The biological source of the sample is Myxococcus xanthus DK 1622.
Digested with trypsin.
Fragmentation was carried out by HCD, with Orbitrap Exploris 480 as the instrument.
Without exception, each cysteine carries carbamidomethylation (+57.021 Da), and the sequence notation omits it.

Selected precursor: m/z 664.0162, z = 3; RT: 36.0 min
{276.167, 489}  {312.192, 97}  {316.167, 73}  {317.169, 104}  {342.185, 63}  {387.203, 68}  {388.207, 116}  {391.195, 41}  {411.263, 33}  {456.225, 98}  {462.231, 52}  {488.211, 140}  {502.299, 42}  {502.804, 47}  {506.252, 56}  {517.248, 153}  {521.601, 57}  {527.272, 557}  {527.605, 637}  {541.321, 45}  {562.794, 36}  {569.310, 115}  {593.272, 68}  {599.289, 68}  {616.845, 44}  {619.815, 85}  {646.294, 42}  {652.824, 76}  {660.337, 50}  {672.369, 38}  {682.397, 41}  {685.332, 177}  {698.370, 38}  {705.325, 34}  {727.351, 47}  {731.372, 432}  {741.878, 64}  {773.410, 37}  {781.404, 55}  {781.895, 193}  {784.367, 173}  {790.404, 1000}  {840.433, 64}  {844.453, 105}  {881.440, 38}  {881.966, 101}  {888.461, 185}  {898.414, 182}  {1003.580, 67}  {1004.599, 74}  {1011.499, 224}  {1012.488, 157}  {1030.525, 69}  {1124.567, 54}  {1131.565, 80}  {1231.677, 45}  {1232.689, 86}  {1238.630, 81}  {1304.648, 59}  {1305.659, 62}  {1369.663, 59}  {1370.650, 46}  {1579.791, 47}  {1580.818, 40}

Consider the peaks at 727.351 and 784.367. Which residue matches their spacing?
The separation is 57.016, consistent with glycine (G) at residue mass 57.021.

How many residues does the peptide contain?
Its length is 19 residues.

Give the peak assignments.
y2: 276.167
b3: 312.192
int. PLM: 342.185
y3: 391.195
b4: 411.263
int. PLMN: 456.225
y4: 462.231
y10++: 506.252
y11++: 562.794
int. PLMNI: 569.310
y5: 599.289
y12++: 619.815
int. PLMNIL: 682.397
y13++: 685.332
y7: 727.351
y14++: 741.878
y15-H2O++: 781.404
y15-NH3++: 781.895
y8: 784.367
y15++: 790.404
y17++: 888.461
y9: 898.414
y10: 1011.499
y12: 1238.630
y13: 1369.663
y15: 1579.791

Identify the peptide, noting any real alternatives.
TLPVPLMNILNGGAHADTR (confidence 0.90)

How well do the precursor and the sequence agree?
Referenced to the computed m/z of 664.0228, the error is -9.9 ppm.

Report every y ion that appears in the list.
y2, y3, y4, y5, y7, y8, y9, y10, y11, y12, y13, y14, y15 and y17.

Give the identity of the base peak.
The identity of the m/z 790.404 peak is y15++: the last 15 residues (PLMNILNGGAHADTR), charge 2+.